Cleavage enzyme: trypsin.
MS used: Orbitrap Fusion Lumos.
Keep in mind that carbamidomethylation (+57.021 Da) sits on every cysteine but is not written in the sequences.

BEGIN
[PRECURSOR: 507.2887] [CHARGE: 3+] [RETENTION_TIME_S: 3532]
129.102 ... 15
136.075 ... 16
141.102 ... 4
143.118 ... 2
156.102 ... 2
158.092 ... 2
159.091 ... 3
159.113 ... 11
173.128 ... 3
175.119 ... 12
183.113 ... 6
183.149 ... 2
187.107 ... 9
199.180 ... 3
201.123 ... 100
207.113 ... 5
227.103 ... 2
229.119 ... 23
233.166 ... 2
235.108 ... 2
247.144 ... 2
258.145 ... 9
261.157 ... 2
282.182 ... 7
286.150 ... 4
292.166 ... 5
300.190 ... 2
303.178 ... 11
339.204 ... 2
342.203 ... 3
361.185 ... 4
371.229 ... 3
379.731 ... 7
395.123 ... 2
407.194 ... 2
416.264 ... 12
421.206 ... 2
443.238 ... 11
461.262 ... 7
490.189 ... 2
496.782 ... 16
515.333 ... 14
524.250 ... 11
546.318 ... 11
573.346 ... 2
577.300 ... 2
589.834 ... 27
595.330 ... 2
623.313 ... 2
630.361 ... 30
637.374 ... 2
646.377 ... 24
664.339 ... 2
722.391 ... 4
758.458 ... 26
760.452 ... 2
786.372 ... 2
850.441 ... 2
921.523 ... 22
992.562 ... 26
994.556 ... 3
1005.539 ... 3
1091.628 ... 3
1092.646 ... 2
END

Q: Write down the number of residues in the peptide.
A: The peptide is 14 residues long.

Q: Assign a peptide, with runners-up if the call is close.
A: {"N[Deamidated]LLSVAYKN[Deamidated]VIGAR": "98%"}

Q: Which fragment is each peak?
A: imm. Y (136.075), y(1)-NH3 (158.092), int. SV-CO (159.113), y(1) (175.119), int. SV (187.107), a(2) (201.123), int. AY-CO (207.113), b(2) (229.119), int. AY (235.108), int. SVA (258.145), y(3)-NH3 (286.150), int. YK (292.166), y(3) (303.178), b(3) (342.203), int. LSVA (371.229), y(7)(2+) (379.731), int. YKN[Deamidated] (407.194), y(4) (416.264), y(8)(2+) (461.262), y(9)(2+) (496.782), y(5) (515.333), y(10)(2+) (546.318), y(11)(2+) (589.834), y(6) (630.361), y(12)-H2O(2+) (637.374), y(12)(2+) (646.377), y(7) (758.458), y(8) (921.523), y(9) (992.562), b(9) (1005.539), y(10) (1091.628)

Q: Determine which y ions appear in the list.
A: y1, y3, y4, y5, y6, y7, y8, y9, y10, y11 and y12.

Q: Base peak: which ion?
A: The signal at m/z 201.123 corresponds to a(2), namely the first 2 residues (NL), charge 1+, minus CO.

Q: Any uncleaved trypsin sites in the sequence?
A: 1, located after K8.

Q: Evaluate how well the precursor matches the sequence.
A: +2.4 ppm, based on a calculated m/z of 507.2875.